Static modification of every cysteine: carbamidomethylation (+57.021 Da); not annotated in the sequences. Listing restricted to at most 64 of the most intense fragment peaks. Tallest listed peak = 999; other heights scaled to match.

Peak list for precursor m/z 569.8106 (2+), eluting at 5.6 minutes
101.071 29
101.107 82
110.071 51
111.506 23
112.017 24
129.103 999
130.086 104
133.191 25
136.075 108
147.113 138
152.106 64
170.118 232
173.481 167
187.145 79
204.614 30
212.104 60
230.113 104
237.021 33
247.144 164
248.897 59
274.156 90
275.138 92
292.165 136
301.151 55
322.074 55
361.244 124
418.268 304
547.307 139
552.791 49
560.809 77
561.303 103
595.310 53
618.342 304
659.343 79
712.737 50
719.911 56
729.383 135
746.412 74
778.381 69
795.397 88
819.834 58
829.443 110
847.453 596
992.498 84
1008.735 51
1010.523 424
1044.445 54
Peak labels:
147.113 y1
361.244 y2
418.268 y3
547.307 y4
274.156 y4^2
618.342 y5
746.412 y6
847.453 y7
1010.523 y8
292.165 b2
778.381 b7
992.498 b8
129.103 y1-H2O
130.086 y1-NH3
729.383 y6-NH3
829.443 y7-H2O
275.138 b2-NH3
101.107 a1
560.809 precursor-H2O^2
561.303 precursor-NH3^2
212.104 internal TQ-H2O
230.113 internal TQ
301.151 internal TQA
101.071 immonium Q
136.075 immonium Y
Proposed peptide: KYTQAEGK(+86.04)K (90%)
Modifications: hydroxyisobutyrylation on K8
Chemical formula: C50H83N13O17
Precursor error: +3.2 ppm
Share of listed intensity explained: 75%
Bond coverage: 8 of 8
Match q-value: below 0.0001
Species: Mus musculus
Order not shown by the fragments: none

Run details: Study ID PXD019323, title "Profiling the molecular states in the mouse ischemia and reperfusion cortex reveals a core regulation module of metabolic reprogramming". The biological source of the sample is Mus musculus. Proteolysis was carried out with trypsin. Fragment spectra were generated by HCD and measured on Q Exactive Plus.